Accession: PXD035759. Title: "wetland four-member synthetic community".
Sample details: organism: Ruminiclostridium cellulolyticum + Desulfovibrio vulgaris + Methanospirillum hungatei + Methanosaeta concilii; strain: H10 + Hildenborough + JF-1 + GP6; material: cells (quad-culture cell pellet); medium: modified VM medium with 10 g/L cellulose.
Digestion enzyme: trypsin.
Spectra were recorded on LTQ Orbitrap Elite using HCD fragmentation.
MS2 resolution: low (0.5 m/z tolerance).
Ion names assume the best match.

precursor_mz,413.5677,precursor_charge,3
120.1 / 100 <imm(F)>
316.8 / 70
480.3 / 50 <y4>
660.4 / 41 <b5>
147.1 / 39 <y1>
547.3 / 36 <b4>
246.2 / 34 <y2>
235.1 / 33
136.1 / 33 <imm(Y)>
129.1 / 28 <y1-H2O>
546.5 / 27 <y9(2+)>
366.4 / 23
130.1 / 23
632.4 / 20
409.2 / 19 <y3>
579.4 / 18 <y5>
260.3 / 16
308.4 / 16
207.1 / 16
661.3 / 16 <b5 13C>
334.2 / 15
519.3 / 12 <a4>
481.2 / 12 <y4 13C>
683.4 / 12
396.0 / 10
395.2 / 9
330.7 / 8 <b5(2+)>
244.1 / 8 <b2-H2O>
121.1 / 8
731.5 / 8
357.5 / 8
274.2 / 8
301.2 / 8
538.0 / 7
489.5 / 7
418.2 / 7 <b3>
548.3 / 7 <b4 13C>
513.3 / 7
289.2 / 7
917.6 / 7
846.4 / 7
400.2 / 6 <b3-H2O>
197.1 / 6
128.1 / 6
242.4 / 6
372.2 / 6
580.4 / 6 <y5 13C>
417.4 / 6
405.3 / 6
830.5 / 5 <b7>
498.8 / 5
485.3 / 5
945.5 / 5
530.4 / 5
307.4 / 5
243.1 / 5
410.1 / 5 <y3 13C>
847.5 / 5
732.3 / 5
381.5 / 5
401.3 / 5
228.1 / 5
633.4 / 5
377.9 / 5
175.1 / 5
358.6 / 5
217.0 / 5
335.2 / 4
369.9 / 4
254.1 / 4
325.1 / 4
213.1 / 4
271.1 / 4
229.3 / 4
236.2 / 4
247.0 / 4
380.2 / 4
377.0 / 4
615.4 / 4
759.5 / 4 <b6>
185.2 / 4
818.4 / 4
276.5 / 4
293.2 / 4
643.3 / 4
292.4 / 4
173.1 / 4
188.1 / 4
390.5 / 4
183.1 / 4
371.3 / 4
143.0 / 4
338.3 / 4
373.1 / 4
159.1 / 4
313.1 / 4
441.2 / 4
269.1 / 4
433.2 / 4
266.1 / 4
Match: FNRELVAYVK, 0.99
Chemical formula: C58H91N15O15
Cleavages seen: 8 of 9
From protein: ATP synthase subunit alpha (atpA, B8I577)
Location: 460-469
Protein's organism: Ruminiclostridium cellulolyticum
Observed mass: 1237.681 Da
Order taken from the database: N2-R3